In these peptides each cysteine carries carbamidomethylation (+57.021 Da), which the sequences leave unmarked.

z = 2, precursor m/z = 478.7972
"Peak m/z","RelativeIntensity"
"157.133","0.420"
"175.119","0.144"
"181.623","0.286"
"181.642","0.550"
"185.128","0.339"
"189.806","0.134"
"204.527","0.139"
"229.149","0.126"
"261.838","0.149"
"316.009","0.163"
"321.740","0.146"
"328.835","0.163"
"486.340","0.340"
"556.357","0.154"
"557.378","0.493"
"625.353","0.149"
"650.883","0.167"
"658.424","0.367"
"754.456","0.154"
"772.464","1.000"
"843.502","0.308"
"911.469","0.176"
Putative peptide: LANTAVVIR
Probability correct: 99%
Competing matches: nothing close
PTMs: none
Elemental formula: C42H77N13O12
Theoretical neutral mass: 955.5815 Da
Protein: Plasma membrane ATPase 1 (PMA1, P05030)
Residues: 176-184
Specificity: one end was not made by the enzyme
Labelled peaks:
a2+ 157.133
y1+ 175.119
b2+ 185.128
y4+ 486.340
y5+ 557.378
y6+ 658.424
y7-H2O+ 754.456
y7+ 772.464
y8+ 843.502

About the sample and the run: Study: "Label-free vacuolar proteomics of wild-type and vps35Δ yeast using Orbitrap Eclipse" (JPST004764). Origin (species): Saccharomyces cerevisiae. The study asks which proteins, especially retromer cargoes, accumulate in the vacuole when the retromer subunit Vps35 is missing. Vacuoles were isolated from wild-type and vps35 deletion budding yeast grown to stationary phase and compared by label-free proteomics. Vacuole isolation from stationary-phase cells; digestion with the Preomics iST kit; label-free DDA on an Orbitrap Eclipse with FAIMS (-45/-65 V); Proteome Discoverer search against UniProt yeast, 1% FDR. Digestion was done with trypsin. Acquisition: HCD on Orbitrap Eclipse.